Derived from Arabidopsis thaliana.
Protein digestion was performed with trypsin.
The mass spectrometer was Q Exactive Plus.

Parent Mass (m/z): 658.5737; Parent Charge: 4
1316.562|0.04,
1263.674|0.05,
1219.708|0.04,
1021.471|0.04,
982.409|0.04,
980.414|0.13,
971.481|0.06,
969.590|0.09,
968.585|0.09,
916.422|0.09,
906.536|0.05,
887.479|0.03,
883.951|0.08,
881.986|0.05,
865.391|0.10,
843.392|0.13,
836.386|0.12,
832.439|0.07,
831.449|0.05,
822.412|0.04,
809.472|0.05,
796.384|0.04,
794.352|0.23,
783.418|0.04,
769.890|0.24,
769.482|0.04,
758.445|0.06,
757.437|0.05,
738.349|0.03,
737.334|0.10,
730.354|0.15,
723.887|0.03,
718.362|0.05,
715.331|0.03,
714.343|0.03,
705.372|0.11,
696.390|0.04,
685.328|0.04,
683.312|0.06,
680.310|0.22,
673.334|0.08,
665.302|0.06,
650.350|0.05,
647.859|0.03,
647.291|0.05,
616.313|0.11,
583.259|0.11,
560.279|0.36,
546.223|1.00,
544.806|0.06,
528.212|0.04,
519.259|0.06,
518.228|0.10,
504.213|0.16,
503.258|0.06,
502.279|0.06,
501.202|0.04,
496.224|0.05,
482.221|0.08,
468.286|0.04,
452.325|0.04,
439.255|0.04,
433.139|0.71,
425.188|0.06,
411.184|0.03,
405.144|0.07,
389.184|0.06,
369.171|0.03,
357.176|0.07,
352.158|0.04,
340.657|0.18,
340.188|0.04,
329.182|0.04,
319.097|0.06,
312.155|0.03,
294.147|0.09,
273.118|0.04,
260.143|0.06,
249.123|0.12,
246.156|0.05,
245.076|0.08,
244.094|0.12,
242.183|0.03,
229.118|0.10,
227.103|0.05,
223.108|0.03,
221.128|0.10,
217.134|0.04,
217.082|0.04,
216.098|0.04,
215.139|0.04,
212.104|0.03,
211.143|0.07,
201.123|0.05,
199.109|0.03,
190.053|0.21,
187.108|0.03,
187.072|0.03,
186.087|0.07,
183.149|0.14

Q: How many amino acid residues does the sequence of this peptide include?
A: 24 residues.

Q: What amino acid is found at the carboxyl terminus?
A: Lysine, written K.

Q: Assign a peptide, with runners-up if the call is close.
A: MKEDPELKPILDEIDAGGPSAMM(+15.99)K [high, 90%] or MKEDPELKPILDEIDAGGPSAM(+15.99)MK [very low, 10%]
The fragments leave the site open.

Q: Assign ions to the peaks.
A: [(294.147, "y(2)"), (425.188, "y(3)"), (496.224, "y(4)"), (583.259, "y(5)"), (680.310, "y(6)"), (340.657, "y(6)++"), (737.334, "y(7)"), (369.171, "y(7)++"), (794.352, "y(8)"), (865.391, "y(9)"), (980.414, "y(10)"), (260.143, "b(2)"), (389.184, "b(3)"), (504.213, "b(4)"), (843.392, "b(7)"), (971.481, "b(8)"), (647.859, "b(11)++"), (705.372, "b(12)++"), (769.890, "b(13)++"), (883.951, "b(15)++"), (519.259, "y(5)-CH4SO"), (616.313, "y(6)-CH4SO"), (673.334, "y(7)-CH4SO"), (730.354, "y(8)-CH4SO"), (916.422, "y(10)-CH4SO"), (244.094, "b(4)-NH3++"), (186.087, "int(AGG)"), (212.104, "int(GGP)"), (340.188, "int(PEL)"), (357.176, "int(IDAG)"), (439.255, "int(PILD)"), (452.325, "int(LKPI)")]

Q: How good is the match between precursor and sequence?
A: The calculated m/z comes out at 658.5733, for an error of +0.6 ppm.

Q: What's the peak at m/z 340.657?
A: m/z 340.657 corresponds to y(6)++, i.e. the last 6 residues (PSAMMK), charge 2+.

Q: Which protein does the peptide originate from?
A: Ankyrin repeat domain-containing protein 2A (AKR2A, Q9SAR5), residues 155 to 178; it is shared, with other genes numbering 2.

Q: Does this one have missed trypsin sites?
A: After K2; 1 in total.